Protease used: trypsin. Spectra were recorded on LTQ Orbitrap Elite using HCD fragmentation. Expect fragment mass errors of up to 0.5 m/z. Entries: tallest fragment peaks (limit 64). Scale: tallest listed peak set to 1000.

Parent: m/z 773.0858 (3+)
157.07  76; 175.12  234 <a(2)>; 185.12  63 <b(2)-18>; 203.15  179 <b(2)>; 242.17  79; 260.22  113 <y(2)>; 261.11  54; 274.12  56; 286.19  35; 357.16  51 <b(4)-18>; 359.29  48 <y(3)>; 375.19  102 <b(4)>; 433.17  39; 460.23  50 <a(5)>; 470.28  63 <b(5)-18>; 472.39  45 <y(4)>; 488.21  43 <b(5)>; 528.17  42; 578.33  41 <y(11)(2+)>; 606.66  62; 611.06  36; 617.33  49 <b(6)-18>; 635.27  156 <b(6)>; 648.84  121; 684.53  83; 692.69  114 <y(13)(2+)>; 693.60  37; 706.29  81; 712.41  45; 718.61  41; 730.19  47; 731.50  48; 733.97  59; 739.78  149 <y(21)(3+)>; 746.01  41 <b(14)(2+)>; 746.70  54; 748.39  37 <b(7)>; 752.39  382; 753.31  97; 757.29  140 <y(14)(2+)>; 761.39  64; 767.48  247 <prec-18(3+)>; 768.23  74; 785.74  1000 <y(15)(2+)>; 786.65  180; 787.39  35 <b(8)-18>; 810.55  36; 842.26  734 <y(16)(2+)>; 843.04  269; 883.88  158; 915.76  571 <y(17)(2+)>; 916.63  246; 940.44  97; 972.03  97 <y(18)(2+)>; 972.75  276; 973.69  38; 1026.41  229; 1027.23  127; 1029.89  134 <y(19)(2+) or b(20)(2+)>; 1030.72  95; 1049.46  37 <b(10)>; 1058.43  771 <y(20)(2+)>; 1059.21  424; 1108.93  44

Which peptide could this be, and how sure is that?
TTGDLM[Oxidation]LGEDLTRAQGAVLVLK
P(correct): 0.99